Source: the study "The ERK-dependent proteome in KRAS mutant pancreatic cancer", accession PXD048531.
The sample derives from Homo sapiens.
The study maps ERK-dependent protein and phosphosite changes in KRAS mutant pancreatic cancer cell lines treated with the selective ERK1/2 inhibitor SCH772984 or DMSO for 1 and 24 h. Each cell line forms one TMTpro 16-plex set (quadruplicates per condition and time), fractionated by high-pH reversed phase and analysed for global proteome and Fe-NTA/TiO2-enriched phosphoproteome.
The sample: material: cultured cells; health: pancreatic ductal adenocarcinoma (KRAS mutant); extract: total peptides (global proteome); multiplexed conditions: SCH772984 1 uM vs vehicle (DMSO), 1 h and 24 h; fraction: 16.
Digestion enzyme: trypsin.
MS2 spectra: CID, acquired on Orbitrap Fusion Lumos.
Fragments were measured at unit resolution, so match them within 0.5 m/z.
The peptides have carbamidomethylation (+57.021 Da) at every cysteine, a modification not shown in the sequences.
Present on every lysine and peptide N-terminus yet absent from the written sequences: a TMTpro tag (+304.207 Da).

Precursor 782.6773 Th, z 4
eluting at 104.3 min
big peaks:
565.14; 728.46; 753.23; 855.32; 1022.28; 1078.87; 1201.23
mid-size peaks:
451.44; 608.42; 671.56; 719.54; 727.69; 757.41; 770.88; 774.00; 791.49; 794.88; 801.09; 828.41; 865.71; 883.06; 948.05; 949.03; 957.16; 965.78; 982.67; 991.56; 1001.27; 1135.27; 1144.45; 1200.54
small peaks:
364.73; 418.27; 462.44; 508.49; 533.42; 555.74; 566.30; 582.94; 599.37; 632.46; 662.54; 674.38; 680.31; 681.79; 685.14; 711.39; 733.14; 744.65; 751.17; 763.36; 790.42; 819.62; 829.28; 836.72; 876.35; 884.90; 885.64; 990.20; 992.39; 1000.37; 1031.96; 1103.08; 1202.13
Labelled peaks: y1 at 451.44, y3 at 728.46, y6++ at 533.42, y7++ at 582.94, y10++ at 770.88, y12++ at 884.90, y14++ at 957.16, b1 at 418.27, b5 at 790.42, b11++ at 680.31, b13++ at 794.88, b16++ at 982.67, b19++ at 1144.45, b20++ at 1200.54, y3-NH3 at 711.39, b11-H2O++ at 671.56, b19-H2O++ at 1135.27, y2 or b8++ at 565.14, y11++ or y20+++ at 828.41
Call: IIDSGPQLSGSLDYNVVHSLYNK
Confidence: 99%
Modified residues: only the fixed ones
Calculated monoisotopic mass: 3126.6847 Da
Intensity explained: 34%
Protein: Protein FAM91A1 (FAM91A1, Q658Y4)
Measured neutral mass: 3126.680 Da